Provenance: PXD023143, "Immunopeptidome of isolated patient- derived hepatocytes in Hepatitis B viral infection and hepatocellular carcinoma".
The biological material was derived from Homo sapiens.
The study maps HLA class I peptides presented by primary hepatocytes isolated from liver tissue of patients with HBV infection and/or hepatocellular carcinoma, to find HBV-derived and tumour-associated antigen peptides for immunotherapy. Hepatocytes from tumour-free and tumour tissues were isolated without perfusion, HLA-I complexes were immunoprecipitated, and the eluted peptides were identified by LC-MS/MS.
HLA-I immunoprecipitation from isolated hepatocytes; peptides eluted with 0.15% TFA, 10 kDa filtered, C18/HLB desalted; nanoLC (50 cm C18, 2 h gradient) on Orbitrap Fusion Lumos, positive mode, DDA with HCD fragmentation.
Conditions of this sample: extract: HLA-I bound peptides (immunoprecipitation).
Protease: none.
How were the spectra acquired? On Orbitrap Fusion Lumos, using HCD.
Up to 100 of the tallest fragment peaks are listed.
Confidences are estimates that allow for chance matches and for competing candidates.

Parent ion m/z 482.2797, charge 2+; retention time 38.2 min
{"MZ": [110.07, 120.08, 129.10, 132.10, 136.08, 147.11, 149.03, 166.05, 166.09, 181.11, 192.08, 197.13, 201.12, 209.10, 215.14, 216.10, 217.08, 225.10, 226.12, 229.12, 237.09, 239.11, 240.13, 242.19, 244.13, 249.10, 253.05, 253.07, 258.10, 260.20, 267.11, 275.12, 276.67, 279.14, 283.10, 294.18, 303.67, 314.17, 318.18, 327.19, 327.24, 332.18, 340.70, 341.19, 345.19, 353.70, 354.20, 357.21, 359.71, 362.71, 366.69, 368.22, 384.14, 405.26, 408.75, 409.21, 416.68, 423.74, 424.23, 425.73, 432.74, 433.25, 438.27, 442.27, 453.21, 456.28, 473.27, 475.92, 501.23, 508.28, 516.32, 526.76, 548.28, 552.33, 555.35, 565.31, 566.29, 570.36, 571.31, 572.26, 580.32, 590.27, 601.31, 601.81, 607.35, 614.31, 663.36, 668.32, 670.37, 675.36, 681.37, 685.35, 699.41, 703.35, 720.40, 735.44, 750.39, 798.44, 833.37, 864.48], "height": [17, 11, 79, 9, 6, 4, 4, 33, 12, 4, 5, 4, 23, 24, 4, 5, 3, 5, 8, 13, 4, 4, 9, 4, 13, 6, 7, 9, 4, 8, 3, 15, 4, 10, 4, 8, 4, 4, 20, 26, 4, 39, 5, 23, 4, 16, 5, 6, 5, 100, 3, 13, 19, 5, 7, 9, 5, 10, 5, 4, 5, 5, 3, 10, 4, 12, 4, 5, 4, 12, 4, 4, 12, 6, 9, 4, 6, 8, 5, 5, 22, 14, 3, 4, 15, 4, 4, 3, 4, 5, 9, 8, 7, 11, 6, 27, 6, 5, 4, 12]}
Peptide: VEKVVDKF
Est. probability: 0.99
Alternatives: nothing close
Monoisotopic mass: 962.5437 Da
Mass error: +1.2 ppm
Share of listed intensity explained: 23%
Bonds covered: 7 of 7
Measured neutral mass: 962.545 Da
Fragment assignments:
120.08 → F immonium
166.09 → y1
201.12 → a2
229.12 → b2
294.18 → y2
314.17 → internal VVD
327.24 → internal KVV
357.21 → b3
359.71 → y6-NH3^2
368.22 → y6^2
409.21 → y3
423.74 → y7-H2O^2
424.23 → y7-NH3^2
432.74 → y7^2
438.27 → b4-H2O
442.27 → internal KVVD
456.28 → b4
473.27 → precursor-H2O^2
508.28 → y4
555.35 → b5
607.35 → y5
670.37 → b6
735.44 → y6
864.48 → y7
Probable second peptide in the scan: NEKEIALM(+15.99), charge 2, m/z 482.24; its peaks: y1 166.05, y2 279.14, b4 501.23, b5 614.31, b6 685.35, y6 720.40, b7 798.44